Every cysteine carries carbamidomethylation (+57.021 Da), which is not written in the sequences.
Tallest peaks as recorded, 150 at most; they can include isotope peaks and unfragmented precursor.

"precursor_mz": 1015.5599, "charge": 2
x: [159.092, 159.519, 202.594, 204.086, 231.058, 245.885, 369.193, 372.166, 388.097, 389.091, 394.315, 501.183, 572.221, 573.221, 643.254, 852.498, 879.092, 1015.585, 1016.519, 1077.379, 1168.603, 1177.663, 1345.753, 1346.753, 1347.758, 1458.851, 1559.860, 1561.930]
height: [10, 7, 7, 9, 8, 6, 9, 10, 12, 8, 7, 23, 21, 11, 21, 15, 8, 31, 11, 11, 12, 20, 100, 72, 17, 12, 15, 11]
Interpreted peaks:
159.092  imm W
372.166  b3
852.498  y7
1177.663  y10
1345.753  y12
1346.753  y12 13C
1347.758  y12 13C2
1458.851  y13
1559.860  y14
Rank 1: GQWVTLPAPLDTINVHLR
Estimated confidence: 90%
Monoisotopic mass: 2029.1109 Da | Mass error: -2.8 ppm | Cleavages seen: 6 of 17 | Source protein: Lysosomal alpha-glucosidase (GAA, P10253) | Position in protein: 802-819 | Cleavage: one end was not made by the enzyme | Stretches of unproven order: G1-W3, P7-A8, P9-D11, T12-R18

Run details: Sample from Homo sapiens. Digestion protease: trypsin. Acquisition was done on Orbitrap Fusion Lumos.